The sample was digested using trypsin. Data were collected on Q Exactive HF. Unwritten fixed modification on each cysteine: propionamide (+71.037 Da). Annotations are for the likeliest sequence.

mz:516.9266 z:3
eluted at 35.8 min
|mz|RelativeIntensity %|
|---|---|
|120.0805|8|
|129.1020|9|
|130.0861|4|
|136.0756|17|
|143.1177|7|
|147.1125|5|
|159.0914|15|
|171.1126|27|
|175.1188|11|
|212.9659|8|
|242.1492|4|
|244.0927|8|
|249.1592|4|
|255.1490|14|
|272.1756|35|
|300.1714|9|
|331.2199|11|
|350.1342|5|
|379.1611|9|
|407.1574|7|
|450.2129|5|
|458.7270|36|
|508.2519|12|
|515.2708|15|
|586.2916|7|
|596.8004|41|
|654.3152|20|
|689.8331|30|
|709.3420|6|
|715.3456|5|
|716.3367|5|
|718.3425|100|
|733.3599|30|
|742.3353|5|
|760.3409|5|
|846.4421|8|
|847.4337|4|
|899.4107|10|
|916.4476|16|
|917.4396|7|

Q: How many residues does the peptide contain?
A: It contains 13 residues.

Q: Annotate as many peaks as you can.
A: y1 = 175.1188; y2 = 331.2199; y5 = 718.3425; y7 = 916.4476; y7(2+) = 458.7270; y8(2+) = 515.2708; y9(2+) = 596.8004; y10(2+) = 654.3152; y11(2+) = 689.8331; b2 = 171.1126; b3 = 242.1492; y7-NH3(2+) = 450.2129; y12-H2O(2+) = 709.3420; a2 = 143.1177; GAD internal = 244.0927; ADY internal = 350.1342; GADY internal = 407.1574; PTEEER internal = 742.3353; immonium Y = 136.0756

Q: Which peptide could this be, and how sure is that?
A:
1. IGADYIPTEEERR	99%

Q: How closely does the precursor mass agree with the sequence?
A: The calculated m/z is 516.9266, so the error is 0.0 ppm.

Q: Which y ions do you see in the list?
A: y1, y2, y5, y7, y8, y9, y10 and y11.

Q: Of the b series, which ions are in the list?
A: b2 and b3.

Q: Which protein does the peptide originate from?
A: OCIA domain-containing protein 1 (Ociad1, Q5E948), residues 21 to 33.